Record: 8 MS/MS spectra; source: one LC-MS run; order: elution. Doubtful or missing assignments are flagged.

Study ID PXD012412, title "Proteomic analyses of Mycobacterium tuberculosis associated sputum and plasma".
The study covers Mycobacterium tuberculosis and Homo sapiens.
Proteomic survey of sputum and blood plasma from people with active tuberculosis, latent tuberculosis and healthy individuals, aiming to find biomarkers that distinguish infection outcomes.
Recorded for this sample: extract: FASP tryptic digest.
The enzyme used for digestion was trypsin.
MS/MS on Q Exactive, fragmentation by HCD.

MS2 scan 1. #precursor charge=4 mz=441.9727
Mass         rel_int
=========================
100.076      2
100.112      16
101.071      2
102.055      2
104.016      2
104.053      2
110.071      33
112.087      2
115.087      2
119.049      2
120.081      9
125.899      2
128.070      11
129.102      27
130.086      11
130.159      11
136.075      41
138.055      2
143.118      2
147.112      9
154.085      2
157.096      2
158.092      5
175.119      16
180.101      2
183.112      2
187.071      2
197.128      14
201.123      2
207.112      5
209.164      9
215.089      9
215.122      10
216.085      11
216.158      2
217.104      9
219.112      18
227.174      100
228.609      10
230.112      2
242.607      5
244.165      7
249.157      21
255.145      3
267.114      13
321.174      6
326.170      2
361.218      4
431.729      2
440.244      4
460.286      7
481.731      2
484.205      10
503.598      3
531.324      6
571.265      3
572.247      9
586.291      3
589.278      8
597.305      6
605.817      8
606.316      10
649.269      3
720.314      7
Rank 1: RSCHLAM[Oxidation]APNHAVVSR (confidence 75%)
Fragment ions: [(104.053, "immonium M"), (110.071, "immonium H"), (112.087, "immonium R-NH3"), (158.092, "y1-NH3"), (175.119, "y1"), (242.607, "b4^2"), (361.218, "y3"), (431.729, "y8-NH3^2"), (440.244, "y8^2"), (460.286, "y4"), (484.205, "b4"), (531.324, "y5")]

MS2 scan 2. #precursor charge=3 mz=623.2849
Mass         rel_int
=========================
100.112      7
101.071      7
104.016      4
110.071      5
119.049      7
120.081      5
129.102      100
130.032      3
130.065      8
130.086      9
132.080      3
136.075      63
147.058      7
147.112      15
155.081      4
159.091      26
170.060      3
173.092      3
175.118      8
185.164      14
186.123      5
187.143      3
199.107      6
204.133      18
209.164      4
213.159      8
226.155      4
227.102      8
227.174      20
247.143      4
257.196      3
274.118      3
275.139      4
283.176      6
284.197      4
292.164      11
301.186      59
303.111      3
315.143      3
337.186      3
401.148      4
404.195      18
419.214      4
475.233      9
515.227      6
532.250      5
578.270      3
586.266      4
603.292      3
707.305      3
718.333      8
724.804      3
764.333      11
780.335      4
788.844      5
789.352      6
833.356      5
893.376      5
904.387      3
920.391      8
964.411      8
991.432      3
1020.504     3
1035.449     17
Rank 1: YKKPEC[Propionamide]QSDWQCPGK (confidence 70%)
Fragment ions: [(101.071, "immonium Q"), (129.102, "y1-H2O"), (130.086, "y1-NH3"), (136.075, "immonium Y"), (147.112, "y1"), (155.081, "int PG"), (159.091, "immonium W"), (186.123, "y2-H2O"), (199.107, "int PE-CO"), (204.133, "y2"), (226.155, "int KP"), (227.102, "int PE"), (257.196, "int KK"), (275.139, "b2-NH3"), (283.176, "y3-H2O"), (292.164, "b2"), (301.186, "y3"), (303.111, "int C[Propionamide]Q"), (315.143, "int WQ"), (401.148, "int PEC[Propionamide]"), (404.195, "y4"), (515.227, "y5-NH3"), (532.250, "y5"), (718.333, "y6"), (724.804, "y12^2"), (780.335, "y13-NH3^2"), (788.844, "y13^2"), (789.352, "y13^2 13C"), (833.356, "y7"), (920.391, "y8")]

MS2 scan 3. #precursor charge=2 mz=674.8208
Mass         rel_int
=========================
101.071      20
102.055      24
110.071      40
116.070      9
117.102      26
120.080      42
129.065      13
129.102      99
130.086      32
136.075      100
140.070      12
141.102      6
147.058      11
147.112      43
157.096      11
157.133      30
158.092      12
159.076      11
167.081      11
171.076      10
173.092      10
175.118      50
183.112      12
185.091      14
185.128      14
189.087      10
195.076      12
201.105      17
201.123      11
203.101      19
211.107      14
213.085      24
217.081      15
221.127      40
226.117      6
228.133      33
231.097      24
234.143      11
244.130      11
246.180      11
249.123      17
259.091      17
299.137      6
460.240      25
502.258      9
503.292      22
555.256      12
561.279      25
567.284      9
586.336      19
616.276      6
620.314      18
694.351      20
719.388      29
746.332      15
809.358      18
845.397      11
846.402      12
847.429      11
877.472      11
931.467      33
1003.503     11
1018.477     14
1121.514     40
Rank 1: VQCSPDVGLTC[Propionamide]R (confidence 35%)
Fragment ions: [(101.071, "immonium Q"), (158.092, "y1-NH3"), (175.118, "y1"), (211.107, "b2-NH3"), (228.133, "b2"), (616.276, "y11-H2O^2"), (620.314, "y5"), (719.388, "y6"), (931.467, "y8"), (1121.514, "y10")]

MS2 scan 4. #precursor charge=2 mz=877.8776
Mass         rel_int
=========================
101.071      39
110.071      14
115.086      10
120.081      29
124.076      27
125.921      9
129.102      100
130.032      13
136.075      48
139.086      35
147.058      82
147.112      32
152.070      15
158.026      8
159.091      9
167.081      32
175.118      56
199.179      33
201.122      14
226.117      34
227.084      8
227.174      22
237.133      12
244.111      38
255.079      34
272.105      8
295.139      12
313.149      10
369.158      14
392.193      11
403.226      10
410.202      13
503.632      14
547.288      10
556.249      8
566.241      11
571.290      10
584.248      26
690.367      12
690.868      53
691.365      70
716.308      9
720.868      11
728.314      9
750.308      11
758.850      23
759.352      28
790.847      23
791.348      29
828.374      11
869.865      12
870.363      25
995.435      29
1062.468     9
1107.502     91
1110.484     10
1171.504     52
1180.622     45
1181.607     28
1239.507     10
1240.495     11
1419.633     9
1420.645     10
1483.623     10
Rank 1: C[Propionamide]PPSQPFFNEDQM[Oxidation]K (confidence 40%)
Fragment ions: [(101.071, "immonium Q"), (120.081, "immonium F"), (129.102, "y1-H2O"), (147.058, "a1"), (147.112, "y1"), (244.111, "a2"), (272.105, "b2"), (295.139, "int PSQ-H2O"), (313.149, "int PSQ"), (369.158, "b3"), (392.193, "int PFF"), (410.202, "int PPSQ"), (556.249, "a5"), (566.241, "b5-H2O"), (584.248, "b5"), (750.308, "int PFFNED"), (758.850, "y13-CH4SO^2"), (759.352, "y13-CH4SO^2 13C"), (790.847, "y13^2"), (791.348, "y13^2 13C"), (828.374, "b7"), (1107.502, "y9-CH4SO"), (1171.504, "y9")]

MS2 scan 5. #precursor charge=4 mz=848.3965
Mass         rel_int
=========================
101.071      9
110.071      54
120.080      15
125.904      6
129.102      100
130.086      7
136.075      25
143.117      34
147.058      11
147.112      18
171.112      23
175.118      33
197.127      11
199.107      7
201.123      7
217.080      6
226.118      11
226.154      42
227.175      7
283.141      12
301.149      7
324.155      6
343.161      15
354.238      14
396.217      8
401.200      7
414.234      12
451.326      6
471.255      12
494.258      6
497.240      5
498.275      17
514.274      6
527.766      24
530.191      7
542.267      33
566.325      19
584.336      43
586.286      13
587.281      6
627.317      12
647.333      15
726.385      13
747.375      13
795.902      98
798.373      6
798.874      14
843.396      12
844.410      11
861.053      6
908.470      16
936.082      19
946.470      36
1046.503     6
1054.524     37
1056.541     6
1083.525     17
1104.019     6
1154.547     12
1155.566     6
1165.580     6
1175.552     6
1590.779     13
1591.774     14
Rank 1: unassigned

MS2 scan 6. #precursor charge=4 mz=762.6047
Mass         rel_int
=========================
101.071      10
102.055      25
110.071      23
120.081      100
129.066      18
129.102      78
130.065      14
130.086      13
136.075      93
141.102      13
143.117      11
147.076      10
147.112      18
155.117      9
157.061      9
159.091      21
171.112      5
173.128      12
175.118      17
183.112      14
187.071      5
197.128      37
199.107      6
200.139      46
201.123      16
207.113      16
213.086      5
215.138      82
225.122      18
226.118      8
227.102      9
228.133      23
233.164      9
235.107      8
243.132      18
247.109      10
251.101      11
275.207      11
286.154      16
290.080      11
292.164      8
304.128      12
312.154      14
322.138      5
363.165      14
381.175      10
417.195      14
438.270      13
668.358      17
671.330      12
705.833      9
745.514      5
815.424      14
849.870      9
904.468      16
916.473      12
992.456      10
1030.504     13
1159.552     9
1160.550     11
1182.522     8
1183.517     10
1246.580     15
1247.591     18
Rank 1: ELSSFIDKGQELCADYSENTFTEYKK picked at isotope +2 (confidence 90%)
Fragment ions: [(101.071, "immonium Q"), (102.055, "a1"), (120.081, "immonium F"), (129.102, "y1-H2O"), (130.086, "y1-NH3"), (136.075, "immonium Y"), (147.112, "y1"), (173.128, "int LS-CO"), (183.112, "int LS-H2O"), (187.071, "int AD"), (201.123, "int LS"), (207.113, "int SF-CO"), (215.138, "a2"), (225.122, "b2-H2O"), (235.107, "int SF"), (243.132, "b2"), (251.101, "int YS"), (275.207, "y2"), (290.080, "int CAD"), (292.164, "int YK"), (304.128, "int SSF-H2O"), (312.154, "b3-H2O"), (322.138, "int SSF"), (363.165, "int NTF"), (417.195, "b4"), (438.270, "y3"), (668.358, "y5"), (815.424, "y6"), (849.870, "y14^2"), (916.473, "y7"), (1030.504, "y8"), (1159.552, "y9"), (1160.550, "y9 13C"), (1246.580, "y10"), (1247.591, "y10 13C")]

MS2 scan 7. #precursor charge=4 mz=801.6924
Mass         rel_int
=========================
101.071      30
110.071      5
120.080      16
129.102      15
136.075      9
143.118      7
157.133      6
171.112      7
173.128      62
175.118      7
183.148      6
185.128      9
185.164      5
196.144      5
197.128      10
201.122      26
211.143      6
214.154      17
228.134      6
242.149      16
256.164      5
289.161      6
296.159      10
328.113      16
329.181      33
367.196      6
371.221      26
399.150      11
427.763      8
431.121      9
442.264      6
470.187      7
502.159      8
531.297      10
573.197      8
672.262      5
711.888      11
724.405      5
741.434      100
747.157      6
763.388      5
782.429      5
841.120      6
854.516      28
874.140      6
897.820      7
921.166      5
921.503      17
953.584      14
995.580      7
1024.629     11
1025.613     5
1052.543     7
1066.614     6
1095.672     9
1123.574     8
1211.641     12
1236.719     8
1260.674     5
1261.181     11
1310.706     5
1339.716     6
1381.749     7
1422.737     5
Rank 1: TVQIAAVVDVIRELGICPDDAAVIPIKNNR picked at isotope +1 (confidence 90%)
Fragment ions: [(101.071, "immonium Q"), (143.118, "int AV-CO"), (157.133, "int IA-CO"), (171.112, "int AV"), (173.128, "a2"), (175.118, "y1"), (183.148, "int IP-CO"), (185.128, "int IA"), (201.122, "b2"), (211.143, "int IP"), (214.154, "int QI-CO"), (228.134, "int VQ"), (242.149, "int QI"), (256.164, "int IAA"), (289.161, "y2"), (328.113, "int PDD"), (329.181, "b3"), (371.221, "y6^2"), (399.150, "int PDDA"), (427.763, "y7^2"), (431.121, "int CPDD"), (442.264, "b4"), (470.187, "int PDDAA"), (531.297, "y4"), (711.888, "y13^2"), (724.405, "y6-NH3"), (741.434, "y6"), (763.388, "y14^2"), (854.516, "y7"), (921.166, "y26^3"), (921.503, "y26^3 13C"), (953.584, "y8"), (1024.629, "y9"), (1260.674, "y23^2"), (1261.181, "y23^2 13C")]

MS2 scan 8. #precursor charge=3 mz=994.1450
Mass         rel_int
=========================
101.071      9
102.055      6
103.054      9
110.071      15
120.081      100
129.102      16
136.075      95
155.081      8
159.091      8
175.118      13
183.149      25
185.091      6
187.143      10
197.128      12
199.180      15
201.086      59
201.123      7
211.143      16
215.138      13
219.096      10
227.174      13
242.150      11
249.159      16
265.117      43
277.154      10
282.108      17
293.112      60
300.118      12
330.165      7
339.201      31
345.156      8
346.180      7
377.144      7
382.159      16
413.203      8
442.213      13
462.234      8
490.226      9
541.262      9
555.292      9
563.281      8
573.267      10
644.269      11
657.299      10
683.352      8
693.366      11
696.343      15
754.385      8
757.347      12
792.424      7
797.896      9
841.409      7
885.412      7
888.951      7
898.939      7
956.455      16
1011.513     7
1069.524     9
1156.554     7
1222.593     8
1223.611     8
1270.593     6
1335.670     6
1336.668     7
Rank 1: DSPIQCIQAIAENRADAVTLDGGFIYEA (confidence 90%)
Fragment ions: [(101.071, "immonium Q"), (102.055, "immonium E"), (120.081, "immonium F"), (136.075, "immonium Y"), (201.086, "y2-H2O"), (219.096, "y2"), (282.108, "b3-H2O"), (300.118, "b3"), (330.165, "int TLD"), (339.201, "int PIQ"), (345.156, "int IQC"), (377.144, "int DGGF"), (382.159, "y3"), (413.203, "b4"), (442.213, "int PIQC"), (541.262, "b5"), (555.292, "int PIQCI"), (644.269, "b6"), (683.352, "int PIQCIQ"), (757.347, "b7"), (885.412, "b8"), (898.939, "b17^2"), (956.455, "b9"), (1069.524, "b10")]